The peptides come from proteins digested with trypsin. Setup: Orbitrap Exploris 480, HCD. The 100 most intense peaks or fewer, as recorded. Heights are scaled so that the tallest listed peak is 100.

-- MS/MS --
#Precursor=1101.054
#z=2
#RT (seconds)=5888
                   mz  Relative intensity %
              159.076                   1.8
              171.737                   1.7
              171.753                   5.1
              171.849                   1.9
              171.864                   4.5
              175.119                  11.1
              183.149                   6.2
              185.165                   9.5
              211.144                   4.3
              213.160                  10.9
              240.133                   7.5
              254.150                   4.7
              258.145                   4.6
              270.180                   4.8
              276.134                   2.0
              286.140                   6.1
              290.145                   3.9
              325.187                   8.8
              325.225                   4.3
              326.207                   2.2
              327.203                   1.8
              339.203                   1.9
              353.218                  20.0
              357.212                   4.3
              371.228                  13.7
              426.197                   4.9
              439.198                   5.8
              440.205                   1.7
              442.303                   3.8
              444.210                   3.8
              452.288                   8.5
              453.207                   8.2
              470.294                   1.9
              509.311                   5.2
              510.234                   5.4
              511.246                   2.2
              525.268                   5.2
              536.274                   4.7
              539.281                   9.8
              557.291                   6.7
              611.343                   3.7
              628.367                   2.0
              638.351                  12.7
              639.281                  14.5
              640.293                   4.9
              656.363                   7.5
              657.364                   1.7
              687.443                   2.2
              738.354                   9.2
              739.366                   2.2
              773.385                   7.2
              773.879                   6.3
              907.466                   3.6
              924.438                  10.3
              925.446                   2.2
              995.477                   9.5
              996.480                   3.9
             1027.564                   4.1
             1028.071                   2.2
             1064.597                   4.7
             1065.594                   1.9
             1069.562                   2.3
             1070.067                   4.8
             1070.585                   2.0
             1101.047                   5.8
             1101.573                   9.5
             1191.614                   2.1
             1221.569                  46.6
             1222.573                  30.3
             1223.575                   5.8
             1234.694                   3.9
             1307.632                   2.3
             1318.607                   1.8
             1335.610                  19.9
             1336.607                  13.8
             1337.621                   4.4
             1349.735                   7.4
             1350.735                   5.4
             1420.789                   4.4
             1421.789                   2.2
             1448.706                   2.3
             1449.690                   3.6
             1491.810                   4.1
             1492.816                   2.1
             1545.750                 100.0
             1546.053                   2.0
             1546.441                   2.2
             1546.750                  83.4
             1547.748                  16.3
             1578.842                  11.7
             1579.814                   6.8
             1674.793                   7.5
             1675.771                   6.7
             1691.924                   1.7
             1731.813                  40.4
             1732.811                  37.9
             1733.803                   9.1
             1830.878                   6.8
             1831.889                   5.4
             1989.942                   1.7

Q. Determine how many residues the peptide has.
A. Its length is 19 residues.

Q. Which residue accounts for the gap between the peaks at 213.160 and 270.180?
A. The spacing comes out at 57.020. That corresponds to glycine (G), residue mass 57.021.

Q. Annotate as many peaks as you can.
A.
int(GT) 159.076
y1 175.119
int(PI-CO) 183.149
a2 185.165
int(PI) 211.144
b2 213.160
int(GTV-H2O) 240.133
int(GTV) 258.145
b3 270.180
int(VGE) 286.140
y2 290.145
int(PIN) 325.187
b4-H2O 353.218
b4 371.228
a5 442.303
b5-H2O 452.288
y3 453.207
b5 470.294
b6-H2O 509.311
a7 628.367
b7-H2O 638.351
y4 639.281
b7 656.363
b7 13C 657.364
y5 738.354
y12++ 773.385
y6 924.438
y6 13C 925.446
y7 995.477
y7 13C 996.480
y9 1221.569
y9 13C 1222.573
y9 13C2 1223.575
y10 1335.610
y10 13C 1336.607
y10 13C2 1337.621
y11 1448.706
y12 1545.750
y12 13C 1546.750
y12 13C2 1547.748
y13 1674.793
y14 1731.813
y14 13C 1732.811
y14 13C2 1733.803
y15 1830.878
y15 13C 1831.889

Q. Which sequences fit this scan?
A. VLGTVGEPINPEAWVWYDR
P(correct): 99%

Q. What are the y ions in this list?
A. y1, y2, y3, y4, y5, y6, y7, y9, y10, y11, y12, y13, y14 and y15.

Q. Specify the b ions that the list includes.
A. b2, b3, b4, b5 and b7.

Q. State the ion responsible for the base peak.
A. The ion y12 gives the peak at m/z 1545.750; it corresponds to the last 12 residues (PINPEAWVWYDR), charge 1+.